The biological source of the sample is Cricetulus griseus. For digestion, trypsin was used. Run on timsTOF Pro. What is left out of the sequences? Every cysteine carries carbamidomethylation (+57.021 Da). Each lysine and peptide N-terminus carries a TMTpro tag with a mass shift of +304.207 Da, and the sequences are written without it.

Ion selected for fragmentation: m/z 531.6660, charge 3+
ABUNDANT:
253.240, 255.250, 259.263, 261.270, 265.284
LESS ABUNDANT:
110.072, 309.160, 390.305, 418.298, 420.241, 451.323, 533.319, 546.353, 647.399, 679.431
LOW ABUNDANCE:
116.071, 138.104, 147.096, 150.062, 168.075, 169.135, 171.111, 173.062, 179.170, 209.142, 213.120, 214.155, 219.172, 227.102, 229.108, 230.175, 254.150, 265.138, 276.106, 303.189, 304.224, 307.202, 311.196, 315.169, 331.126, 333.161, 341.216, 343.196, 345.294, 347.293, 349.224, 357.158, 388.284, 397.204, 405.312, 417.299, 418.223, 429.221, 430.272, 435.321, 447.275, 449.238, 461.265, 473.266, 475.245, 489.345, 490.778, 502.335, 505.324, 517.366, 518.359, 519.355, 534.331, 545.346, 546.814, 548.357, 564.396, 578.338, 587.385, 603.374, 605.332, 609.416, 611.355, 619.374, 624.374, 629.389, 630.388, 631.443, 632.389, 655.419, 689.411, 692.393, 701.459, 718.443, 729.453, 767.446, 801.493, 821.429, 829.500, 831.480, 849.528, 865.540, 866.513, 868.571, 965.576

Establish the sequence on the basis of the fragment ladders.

The precursor at m/z 531.6660, charge 3+, has a neutral mass of 1591.976 Da.

The y series is read from the C-terminus and starts from water plus a proton (19.018):
y1 451.323: +432.305 = K(+304.21)
y2 564.396: +113.073 = L/I
y3 679.431: +115.035 = D
y5 849.528: +170.097 = a gap, perhaps A + V, or G + L/I
Mass difference, last y ion to MH+: 743.46 = an open gap

The b series is read from the N-terminus and starts from a proton (1.007):
b1 418.298: +417.291 = L/I with the terminal +304.21
b2 546.353: +128.055 = Q
b3 647.399: +101.046 = T
b5 801.493: +154.094 = a gap, perhaps G + P

Given the precursor mass, the b ion at 647.399 and the y ion at 849.528 break bonds that are 97.06 apart: P
Given the precursor mass, the b ion at 801.493 and the y ion at 849.528 break bonds that are 57.03 apart: G
Given the precursor mass, the b ion at 801.493 and the y ion at 679.431 break bonds that are 113.07 apart: L/I

Calculated mass 1591.979 Da; matched peptide LQTPGLDLK. The steps do not tell L from I, so the letters chosen there are not shown by the ladders.

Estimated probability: 0.99
Peak annotations: a1 (390.305); b1 (418.298); y1 (451.323); a2 (518.359); b2 (546.353); y2 (564.396); b3-18 (629.389); b3-17 (630.388); b3 (647.399); y3 (679.431); b5 (801.493); y5 (849.528)
Apparently also in the isolation window: DIPVVHQLLTR, charge 3, m/z 532.32; its peaks: y4 (502.335); b2 (533.319); y6 (767.446); y7 (866.513); b6 (965.576)